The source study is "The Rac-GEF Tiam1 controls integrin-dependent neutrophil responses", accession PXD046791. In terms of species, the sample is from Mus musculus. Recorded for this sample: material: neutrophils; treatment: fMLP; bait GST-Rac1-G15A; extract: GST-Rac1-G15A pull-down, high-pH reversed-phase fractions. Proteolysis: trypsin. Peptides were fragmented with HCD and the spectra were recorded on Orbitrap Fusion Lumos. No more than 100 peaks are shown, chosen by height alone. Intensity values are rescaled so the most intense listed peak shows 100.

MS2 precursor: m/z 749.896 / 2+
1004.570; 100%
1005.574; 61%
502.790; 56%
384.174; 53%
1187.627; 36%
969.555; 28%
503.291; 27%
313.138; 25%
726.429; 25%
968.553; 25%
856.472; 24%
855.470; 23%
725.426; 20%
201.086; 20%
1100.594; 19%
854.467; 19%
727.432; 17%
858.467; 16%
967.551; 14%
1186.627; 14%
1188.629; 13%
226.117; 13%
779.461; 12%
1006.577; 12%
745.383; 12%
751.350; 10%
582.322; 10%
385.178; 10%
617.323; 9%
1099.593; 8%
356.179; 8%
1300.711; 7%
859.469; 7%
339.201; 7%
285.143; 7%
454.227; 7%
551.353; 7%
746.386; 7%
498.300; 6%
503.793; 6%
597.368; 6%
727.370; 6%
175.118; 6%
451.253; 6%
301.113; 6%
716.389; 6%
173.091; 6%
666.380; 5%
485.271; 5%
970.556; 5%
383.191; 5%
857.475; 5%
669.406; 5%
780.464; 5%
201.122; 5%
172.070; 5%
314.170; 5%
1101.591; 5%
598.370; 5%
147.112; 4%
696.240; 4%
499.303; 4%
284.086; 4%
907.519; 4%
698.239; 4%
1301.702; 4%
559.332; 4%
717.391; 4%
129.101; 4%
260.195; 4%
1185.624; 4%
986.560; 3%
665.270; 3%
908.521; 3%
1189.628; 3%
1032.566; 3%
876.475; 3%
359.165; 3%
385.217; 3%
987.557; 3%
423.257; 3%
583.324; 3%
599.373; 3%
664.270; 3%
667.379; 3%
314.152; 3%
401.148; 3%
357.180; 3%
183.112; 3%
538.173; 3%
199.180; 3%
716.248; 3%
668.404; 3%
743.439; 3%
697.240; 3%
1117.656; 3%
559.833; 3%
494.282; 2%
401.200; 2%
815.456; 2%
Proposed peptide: AEISMLEGAVLD[Dehydrated]IR, probability 40%; else none of these, probability 60%
Precursor neutral mass: 1497.777 Da
What each peak is: 725.426 y7 | 201.086 b2 | 854.467 y8 | 967.551 y9 | 498.300 y4 | 597.368 y5 | 175.118 y1 | 173.091 a2 | 383.191 b4-H2O | 314.170 b3 | 598.370 y5 isotope | 499.303 y4 isotope | 1185.624 y11 | 385.217 y3 | 599.373 y5 2nd isotope | 668.404 y6 | 401.200 b4